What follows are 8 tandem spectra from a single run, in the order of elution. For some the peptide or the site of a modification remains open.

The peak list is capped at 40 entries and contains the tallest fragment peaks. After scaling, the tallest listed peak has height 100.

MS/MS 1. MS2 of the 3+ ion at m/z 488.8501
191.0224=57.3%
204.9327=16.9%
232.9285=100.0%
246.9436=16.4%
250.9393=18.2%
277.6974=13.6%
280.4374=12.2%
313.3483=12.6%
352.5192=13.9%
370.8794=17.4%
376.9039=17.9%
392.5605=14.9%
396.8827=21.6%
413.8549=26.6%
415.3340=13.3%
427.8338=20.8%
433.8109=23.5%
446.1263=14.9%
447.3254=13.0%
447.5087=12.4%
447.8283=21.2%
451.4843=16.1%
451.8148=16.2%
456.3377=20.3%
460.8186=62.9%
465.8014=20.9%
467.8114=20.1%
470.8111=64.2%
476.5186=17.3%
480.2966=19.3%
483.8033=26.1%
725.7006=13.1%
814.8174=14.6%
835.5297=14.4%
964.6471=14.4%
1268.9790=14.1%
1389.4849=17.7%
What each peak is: no assignments
Putative IDs: unidentified

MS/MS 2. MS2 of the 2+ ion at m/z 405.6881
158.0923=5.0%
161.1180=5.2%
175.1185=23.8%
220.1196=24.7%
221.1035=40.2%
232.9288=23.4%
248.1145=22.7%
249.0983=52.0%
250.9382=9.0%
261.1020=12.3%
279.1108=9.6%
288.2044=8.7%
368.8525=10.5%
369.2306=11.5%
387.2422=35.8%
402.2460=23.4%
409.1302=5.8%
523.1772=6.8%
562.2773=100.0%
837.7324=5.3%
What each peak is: 175.1185 (y1), 562.2773 (y5), 249.0983 (b2), 158.0923 (y1-NH3), 221.1035 (a2)
Putative IDs:
* [-17.0265]-QHVAGC[+57.0215]R [80%]

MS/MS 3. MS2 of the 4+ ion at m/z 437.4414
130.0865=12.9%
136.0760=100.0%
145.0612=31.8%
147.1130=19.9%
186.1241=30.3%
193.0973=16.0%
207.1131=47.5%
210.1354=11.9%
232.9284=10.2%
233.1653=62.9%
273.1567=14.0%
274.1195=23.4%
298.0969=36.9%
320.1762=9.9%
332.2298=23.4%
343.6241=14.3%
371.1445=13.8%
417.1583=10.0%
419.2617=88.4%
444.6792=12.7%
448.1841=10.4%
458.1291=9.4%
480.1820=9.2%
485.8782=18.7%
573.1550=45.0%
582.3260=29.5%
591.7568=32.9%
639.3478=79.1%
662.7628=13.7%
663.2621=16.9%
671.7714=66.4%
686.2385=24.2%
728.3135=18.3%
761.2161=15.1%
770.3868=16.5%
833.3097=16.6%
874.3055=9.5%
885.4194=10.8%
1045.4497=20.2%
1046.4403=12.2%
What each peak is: 147.1130 (y1), 332.2298 (y3), 419.2617 (y4), 210.1354 (y4(2+)), 582.3260 (y5), 639.3478 (y6), 320.1762 (y6(2+)), 770.3868 (y7), 885.4194 (y8), 1045.4497 (y9), 591.7568 (y10(2+)), 671.7714 (y11(2+)), 448.1841 (y11(3+)), 728.3135 (y12(2+)), 485.8782 (y12(3+)), 145.0612 (b2), 130.0865 (y1-NH3), 662.7628 (y11-H2O(2+)), 663.2621 (y11-NH3(2+)), 274.1195 (b3-H2O), 480.1820 (b8-H2O(2+)), 186.1241 (internal GK), 273.1567 (internal SGK), 298.0969 (internal C[+57.0215]H), 458.1291 (internal C[+57.0215]HC[+57.0215]), 573.1550 (internal C[+57.0215]HC[+57.0215]D), 136.0760 (immonium Y)
Putative IDs:
* GSFIC[+57.0215]HC[+57.0215]DMGYSGKK [99%]
Formula: C73H111N21O23S3
Bond coverage: 12 of 14
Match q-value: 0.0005
Source protein: Fibrillin-1 (FBN1, P35555)

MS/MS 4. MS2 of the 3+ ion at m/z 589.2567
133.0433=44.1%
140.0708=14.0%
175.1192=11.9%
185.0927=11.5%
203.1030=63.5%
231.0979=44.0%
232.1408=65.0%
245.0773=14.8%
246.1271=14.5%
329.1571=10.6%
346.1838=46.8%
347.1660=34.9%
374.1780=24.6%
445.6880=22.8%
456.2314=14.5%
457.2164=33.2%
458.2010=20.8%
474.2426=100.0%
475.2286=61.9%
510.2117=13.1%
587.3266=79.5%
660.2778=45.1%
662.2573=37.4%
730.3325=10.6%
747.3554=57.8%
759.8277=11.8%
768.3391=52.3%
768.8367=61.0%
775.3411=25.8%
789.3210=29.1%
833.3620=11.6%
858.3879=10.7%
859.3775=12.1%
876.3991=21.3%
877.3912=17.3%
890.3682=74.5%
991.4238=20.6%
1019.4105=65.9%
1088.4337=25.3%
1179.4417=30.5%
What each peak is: 175.1192 (y1), 232.1408 (y2), 346.1838 (y3), 474.2426 (y4), 587.3266 (y5), 747.3554 (y6), 374.1780 (y6(2+)), 876.3991 (y7), 991.4238 (y8), 768.3391 (y12(2+)), 231.0979 (b2), 662.2573 (b5), 775.3411 (b6), 890.3682 (b7), 445.6880 (b7(2+)), 1019.4105 (b8), 510.2117 (b8(2+)), 1179.4417 (b9), 329.1571 (y3-NH3), 456.2314 (y4-H2O), 457.2164 (y4-NH3), 730.3325 (y6-NH3), 858.3879 (y7-H2O), 859.3775 (y7-NH3), 759.8277 (y12-NH3(2+)), 203.1030 (a2), 245.0773 (internal DE), 133.0433 (immonium C(cam)), 768.8367 (y12(2+) isotope)
Putative IDs:
* TEC[+57.0215]RDIDEC[+57.0215]LQNGR [90%]
Formula: C67H112N24O28S2
Bond coverage: 10 of 13
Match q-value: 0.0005
Source protein: Fibrillin-1 (FBN1, P35555)

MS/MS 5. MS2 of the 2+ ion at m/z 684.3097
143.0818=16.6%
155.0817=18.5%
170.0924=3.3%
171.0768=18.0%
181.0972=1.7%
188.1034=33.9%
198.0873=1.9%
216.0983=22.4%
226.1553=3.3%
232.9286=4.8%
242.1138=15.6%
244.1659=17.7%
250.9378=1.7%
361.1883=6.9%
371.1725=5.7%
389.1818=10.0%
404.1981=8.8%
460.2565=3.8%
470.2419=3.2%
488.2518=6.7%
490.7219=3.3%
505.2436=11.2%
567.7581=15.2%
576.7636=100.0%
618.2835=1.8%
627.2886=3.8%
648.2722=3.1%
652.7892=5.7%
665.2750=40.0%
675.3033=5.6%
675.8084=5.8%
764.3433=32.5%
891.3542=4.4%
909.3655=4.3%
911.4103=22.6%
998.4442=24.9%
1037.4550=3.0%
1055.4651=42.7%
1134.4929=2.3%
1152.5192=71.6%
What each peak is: 244.1659 (y2), 404.1981 (y3), 505.2436 (y4), 665.2750 (y5), 764.3433 (y6), 911.4103 (y7), 998.4442 (y8), 1055.4651 (y9), 1152.5192 (y10), 576.7636 (y10(2+)), 627.2886 (y11(2+)), 216.0983 (b2), 226.1553 (y2-H2O), 490.7219 (y8-H2O(2+)), 1037.4550 (y9-H2O), 567.7581 (y10-H2O(2+)), 618.2835 (y11-H2O(2+)), 198.0873 (b2-H2O), 188.1034 (a2), 675.3033 (precursor-H2O(2+)), 155.0817 (internal PG), 242.1138 (internal PGS), 389.1818 (internal PGSF), 488.2518 (internal PGSFV), 675.8084 (precursor-H2O(2+) isotope)
Putative IDs:
* NTPGSFVC[+57.0215]TC[+57.0215]PK [99%]
Formula: C57H90N16O19S2
Bond coverage: 10 of 11
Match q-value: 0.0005
Source protein: Fibrillin-1 (FBN1, P35555)

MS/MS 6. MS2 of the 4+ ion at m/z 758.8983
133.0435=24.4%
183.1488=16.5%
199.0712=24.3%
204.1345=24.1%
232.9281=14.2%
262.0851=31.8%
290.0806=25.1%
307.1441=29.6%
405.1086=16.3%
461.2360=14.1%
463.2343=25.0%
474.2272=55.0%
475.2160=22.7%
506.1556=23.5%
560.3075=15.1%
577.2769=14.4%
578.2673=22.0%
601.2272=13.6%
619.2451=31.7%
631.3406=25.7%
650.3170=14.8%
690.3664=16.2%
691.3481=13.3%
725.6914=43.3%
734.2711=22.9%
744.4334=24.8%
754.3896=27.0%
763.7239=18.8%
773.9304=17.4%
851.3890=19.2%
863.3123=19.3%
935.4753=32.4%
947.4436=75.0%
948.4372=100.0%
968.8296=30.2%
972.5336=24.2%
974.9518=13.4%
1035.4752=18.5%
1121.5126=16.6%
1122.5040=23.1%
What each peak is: no assignments
Putative IDs: no reliable match

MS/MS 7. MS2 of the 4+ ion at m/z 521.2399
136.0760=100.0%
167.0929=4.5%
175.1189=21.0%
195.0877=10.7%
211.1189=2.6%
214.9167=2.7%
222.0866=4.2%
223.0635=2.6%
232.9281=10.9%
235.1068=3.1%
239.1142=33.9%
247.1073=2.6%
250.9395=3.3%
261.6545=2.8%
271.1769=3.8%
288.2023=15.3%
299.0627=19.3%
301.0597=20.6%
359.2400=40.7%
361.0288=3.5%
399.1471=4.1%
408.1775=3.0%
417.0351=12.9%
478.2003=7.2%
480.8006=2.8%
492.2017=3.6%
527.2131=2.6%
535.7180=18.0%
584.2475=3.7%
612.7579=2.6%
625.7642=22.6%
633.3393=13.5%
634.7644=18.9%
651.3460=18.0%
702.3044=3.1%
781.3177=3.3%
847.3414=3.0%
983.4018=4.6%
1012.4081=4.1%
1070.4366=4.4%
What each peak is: 175.1189 (y1), 288.2023 (y2), 359.2400 (y3), 261.6545 (y4(2+)), 651.3460 (y5), 239.1142 (b2), 399.1471 (b3), 983.4018 (b7), 492.2017 (b7(2+)), 1070.4366 (b8), 535.7180 (b8(2+)), 584.2475 (b9(2+)), 634.7644 (b10(2+)), 271.1769 (y2-NH3), 633.3393 (y5-H2O), 527.2131 (b8-NH3(2+)), 625.7642 (b10-H2O(2+)), 211.1189 (a2), 235.1068 (internal YA), 136.0760 (immonium Y)
Putative IDs:
* THC[+57.0215]FNWHSPTYEYALR [99%]
Formula: C95H128N26O26S
Bond coverage: 11 of 15
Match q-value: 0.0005
Source protein: Legumain (LGMN, Q99538)

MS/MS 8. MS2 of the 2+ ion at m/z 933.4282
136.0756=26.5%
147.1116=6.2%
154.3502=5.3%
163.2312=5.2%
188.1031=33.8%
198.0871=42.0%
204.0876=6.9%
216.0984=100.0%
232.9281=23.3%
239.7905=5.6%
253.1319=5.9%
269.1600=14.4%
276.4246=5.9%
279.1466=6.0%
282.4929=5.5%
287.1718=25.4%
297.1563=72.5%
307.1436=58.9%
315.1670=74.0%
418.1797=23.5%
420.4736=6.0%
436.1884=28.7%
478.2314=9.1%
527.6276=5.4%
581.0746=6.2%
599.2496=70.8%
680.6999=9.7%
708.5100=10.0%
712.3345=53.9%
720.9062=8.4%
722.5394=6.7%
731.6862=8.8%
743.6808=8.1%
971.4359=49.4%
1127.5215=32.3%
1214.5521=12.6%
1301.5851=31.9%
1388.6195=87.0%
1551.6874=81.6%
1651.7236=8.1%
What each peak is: 147.1116 (y1), 307.1436 (y2), 436.1884 (y3), 599.2496 (y4), 712.3345 (y5), 971.4359 (y7), 1127.5215 (y9), 1214.5521 (y10), 1301.5851 (y11), 1388.6195 (y12), 1551.6874 (y13), 216.0984 (b2), 315.1670 (b3), 478.2314 (b4), 418.1797 (y3-H2O), 198.0871 (b2-H2O), 297.1563 (b3-H2O), 188.1031 (a2), 287.1718 (a3), 136.0756 (immonium Y)
Putative IDs:
* NTVYSSSGVC[+57.0215]VLYEC[+57.0215]K [99%]
Formula: C79H124N20O28S2
Bond coverage: 12 of 15
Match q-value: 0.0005
Source protein: Protein kinase C-binding protein NELL2 (NELL2, Q99435)

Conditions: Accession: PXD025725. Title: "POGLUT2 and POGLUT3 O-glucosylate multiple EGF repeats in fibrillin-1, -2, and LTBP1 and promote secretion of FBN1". Sample origin: Homo sapiens. Proteins were subjected to digestion with trypsin. Acquisition details: instrument Q Exactive, fragmentation HCD.